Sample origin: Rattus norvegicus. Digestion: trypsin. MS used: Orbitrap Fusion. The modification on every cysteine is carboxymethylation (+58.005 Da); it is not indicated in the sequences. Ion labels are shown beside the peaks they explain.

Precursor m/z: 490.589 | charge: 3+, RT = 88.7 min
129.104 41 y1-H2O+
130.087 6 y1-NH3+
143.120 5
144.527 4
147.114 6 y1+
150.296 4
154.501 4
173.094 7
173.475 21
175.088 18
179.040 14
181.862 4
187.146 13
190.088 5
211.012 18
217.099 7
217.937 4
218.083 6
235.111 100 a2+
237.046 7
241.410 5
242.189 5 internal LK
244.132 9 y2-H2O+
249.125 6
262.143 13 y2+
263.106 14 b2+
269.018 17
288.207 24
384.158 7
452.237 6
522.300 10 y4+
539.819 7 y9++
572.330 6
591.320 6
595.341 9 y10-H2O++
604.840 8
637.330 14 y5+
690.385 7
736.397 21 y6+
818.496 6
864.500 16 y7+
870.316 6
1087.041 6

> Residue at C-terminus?
Lysine [K].

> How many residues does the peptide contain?
A total of 12 residues.

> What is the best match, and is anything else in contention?
DFETLKVDFLS[+27.9949]K, fairly confident, 90%

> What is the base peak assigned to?
That's a2+ at m/z 235.111, in other words the first 2 residues (DF), charge 1+, minus CO.

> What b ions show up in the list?
b2.

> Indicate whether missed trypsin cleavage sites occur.
After K6; 1 in total.

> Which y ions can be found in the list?
y1, y2, y4, y5, y6, y7 and y9.